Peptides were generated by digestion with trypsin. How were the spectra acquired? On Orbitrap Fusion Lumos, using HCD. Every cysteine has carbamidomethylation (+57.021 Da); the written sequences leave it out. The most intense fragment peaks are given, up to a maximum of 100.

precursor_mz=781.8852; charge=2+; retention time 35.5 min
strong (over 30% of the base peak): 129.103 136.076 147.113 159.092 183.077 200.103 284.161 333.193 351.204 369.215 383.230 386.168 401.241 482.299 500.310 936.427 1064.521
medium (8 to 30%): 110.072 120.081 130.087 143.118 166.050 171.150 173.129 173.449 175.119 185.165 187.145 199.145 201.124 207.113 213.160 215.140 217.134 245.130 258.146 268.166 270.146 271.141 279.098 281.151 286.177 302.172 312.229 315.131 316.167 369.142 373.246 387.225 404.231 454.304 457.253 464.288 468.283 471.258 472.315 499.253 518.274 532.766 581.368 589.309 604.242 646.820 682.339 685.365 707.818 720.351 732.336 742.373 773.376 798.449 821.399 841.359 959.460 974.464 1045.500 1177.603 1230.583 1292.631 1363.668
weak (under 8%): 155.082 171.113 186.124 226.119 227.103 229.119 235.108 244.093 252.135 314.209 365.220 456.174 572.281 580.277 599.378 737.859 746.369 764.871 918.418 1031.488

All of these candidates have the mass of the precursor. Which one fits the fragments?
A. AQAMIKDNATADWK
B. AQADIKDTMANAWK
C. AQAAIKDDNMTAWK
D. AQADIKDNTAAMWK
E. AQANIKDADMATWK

B (AQADIKDTMANAWK). Matched b and y ions: 10 for A, 25 for B, 12 for C, 19 for D and 10 for E.

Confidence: almost certain
Assignments:
129.103: y1-H2O
130.087: y1-NH3
147.113: y1
159.092: imm W
183.077: b2-NH3
200.103: b2
201.124: int(DI-CO)
229.119: int(DI)
271.141: b3
315.131: int(QAD)
316.167: y2-NH3
333.193: y2
369.142: b4-NH3
386.168: b4
404.231: y3
471.258: a5
499.253: b5
518.274: y4
532.766: y9++
572.281: y5-NH3
580.277: b11++
589.309: y5
646.820: y11++
682.339: y12++
720.351: y6
737.859: y13-NH3++
742.373: b7
746.369: y13++
773.376: parent-NH3++
821.399: y7
918.418: y8-H2O
936.427: y8
974.464: b9
1045.500: b10
1064.521: y9
1177.603: y10
1230.583: b12
1292.631: y11
1363.668: y12